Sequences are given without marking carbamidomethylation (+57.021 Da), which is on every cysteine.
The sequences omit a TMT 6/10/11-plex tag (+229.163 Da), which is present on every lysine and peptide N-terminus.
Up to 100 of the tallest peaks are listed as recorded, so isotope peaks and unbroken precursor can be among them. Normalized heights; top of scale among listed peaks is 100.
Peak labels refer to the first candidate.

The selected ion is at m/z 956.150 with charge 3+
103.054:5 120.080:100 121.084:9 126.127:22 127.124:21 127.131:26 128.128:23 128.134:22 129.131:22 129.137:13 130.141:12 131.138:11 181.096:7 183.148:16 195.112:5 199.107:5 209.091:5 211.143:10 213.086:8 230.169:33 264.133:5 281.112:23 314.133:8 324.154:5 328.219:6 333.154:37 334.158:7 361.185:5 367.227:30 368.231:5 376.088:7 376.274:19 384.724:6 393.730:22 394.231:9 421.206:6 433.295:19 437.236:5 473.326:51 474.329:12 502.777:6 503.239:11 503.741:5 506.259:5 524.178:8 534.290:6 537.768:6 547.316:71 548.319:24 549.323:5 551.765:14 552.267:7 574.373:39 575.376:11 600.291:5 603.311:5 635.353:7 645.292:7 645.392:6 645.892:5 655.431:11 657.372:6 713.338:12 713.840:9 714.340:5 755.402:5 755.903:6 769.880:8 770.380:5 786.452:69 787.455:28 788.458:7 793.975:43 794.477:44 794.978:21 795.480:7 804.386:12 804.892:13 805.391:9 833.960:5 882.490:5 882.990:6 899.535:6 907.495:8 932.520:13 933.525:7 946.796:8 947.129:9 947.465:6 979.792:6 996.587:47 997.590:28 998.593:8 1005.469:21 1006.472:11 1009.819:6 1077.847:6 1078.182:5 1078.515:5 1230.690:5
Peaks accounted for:
mz,ion
376.274,y1 +K
473.326,y2 +P
574.373,y3 +T
786.452,y5 +PD
393.730,y5 2+
899.535,y6 +L
996.587,y7 +P
1230.690,y9 +SF
833.960,y13 2+
882.490,y14 2+ +P
367.227,b1 +H
645.292,b3 +PT[Phospho]
384.724,y5-H2O 2+
547.316,b3-H3PO4
1005.469,b7-H3PO4
503.239,b7-H3PO4 2+
551.765,b8-H3PO4 2+
600.291,b9-H3PO4 2+
713.338,b11-H3PO4 2+
769.880,b12-H3PO4 2+
181.096,int(TP-H2O)
183.148,int(PL-CO)
195.112,int(PP)
199.107,int(TP)
211.143,int(PL)
213.086,int(PD)
314.133,int(PDT)
324.154,int(PPE)
421.206,int(PPPE)
437.236,int(PPEL)
534.290,int(PPPEL)
120.080,imm F
230.169,tag ion
126.127,reporter ion
127.124,reporter ion
127.131,reporter ion
128.128,reporter ion
128.134,reporter ion
129.131,reporter ion
129.137,reporter ion
130.141,reporter ion
131.138,reporter ion
121.084,imm F isotope
368.231,b1 isotope
394.231,y5 2+ isotope
474.329,y2 isotope
503.741,b7-H3PO4 2+ isotope
548.319,b3-H3PO4 isotope
549.323,b3-H3PO4 2nd isotope
552.267,b8-H3PO4 2+ isotope
575.376,y3 isotope
713.840,b11-H3PO4 2+ isotope
714.340,b11-H3PO4 2+ 2nd isotope
770.380,b12-H3PO4 2+ isotope
787.455,y5 isotope
788.458,y5 2nd isotope
882.990,y14 2+ isotope
997.590,y7 isotope
998.593,y7 2nd isotope
1006.472,b7-H3PO4 isotope
Match: HPT[Phospho]PPPS[Phospho]PPPELSFPLPDTPK
How sure: 99%
Modifications: phosphorylation on T3 and phosphorylation on S7 | Chemical formula: C122[13C]8H200N26[15N]2O40P2 | Calculated monoisotopic mass: 2865.4161 Da | Share of listed intensity explained: 71% | Bonds covered: 11 of 20 | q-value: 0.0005 | Protein's organism: Danio rerio | Observed mass: 2865.428 Da | Residues whose order the peaks leave open: P2-T3, P4-S7, P9-L12, S13-F14, P17-D18

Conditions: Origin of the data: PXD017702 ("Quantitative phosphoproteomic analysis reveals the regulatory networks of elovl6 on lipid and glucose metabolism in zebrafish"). The sample was obtained from Danio rerio. The sample: material: liver; extract: IMAC phosphopeptide enrichment; tmt mix: wild type and elovl6 knockout livers. Peptides were produced with trypsin as the protease. Instrument = Q Exactive Plus; fragmentation = HCD.